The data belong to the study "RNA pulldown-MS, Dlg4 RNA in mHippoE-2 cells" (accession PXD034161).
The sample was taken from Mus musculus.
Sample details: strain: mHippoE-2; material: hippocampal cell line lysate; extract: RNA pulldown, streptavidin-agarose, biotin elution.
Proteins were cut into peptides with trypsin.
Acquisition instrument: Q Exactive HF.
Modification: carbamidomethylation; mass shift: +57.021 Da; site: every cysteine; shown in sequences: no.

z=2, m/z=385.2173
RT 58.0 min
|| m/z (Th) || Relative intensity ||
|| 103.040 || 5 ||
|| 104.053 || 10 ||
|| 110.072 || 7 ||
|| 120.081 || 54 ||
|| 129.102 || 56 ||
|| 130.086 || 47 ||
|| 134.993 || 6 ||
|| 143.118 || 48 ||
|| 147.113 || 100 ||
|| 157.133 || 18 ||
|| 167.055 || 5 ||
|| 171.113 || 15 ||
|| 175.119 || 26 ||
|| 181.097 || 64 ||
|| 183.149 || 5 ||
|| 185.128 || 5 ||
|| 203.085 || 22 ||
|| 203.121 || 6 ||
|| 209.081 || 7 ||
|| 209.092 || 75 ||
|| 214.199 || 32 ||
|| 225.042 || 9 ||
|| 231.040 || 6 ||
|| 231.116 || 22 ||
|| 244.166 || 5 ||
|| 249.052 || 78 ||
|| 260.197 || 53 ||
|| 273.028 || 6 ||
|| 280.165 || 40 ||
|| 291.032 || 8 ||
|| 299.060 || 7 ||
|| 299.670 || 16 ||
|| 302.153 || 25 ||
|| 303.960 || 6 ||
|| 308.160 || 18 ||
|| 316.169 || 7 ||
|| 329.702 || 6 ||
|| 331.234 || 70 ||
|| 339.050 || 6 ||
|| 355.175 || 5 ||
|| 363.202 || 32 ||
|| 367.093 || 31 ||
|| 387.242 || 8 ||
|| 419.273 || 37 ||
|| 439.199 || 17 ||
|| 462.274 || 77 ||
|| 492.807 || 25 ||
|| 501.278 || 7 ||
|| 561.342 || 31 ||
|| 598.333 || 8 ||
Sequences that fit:
1. [-17.0265]-QPVMAIK - 0.99
Modified residues: cyclisation to pyroglutamate on the N-terminus | Formula: C35H60N8O9S | Calculated monoisotopic mass: 768.4204 Da | Precursor error: -0.5 ppm | Intensity explained: 60% | Bond coverage: 6 of 6 | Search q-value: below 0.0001 | Source protein: Replication protein A 70 kDa DNA-binding subunit (Rpa1, Q8VEE4) | Precursor neutral mass: 768.420 Da | Residues the ladder does not order: none
Explained peaks:
immonium M: 104.053
y1-H2O+: 129.102
y1-NH3+: 130.086
y1+: 147.113
AI-CO internal: 157.133
a2+: 181.097
AI internal: 185.128
MA internal: 203.085
VM-CO internal: 203.121
b2+: 209.092
VM internal: 231.116
y2+: 260.197
a3+: 280.165
VMA internal: 302.153
b3+: 308.160
MAI internal: 316.169
y6++: 329.702
y3+: 331.234
b4+: 439.199
y4+: 462.274
y5+: 561.342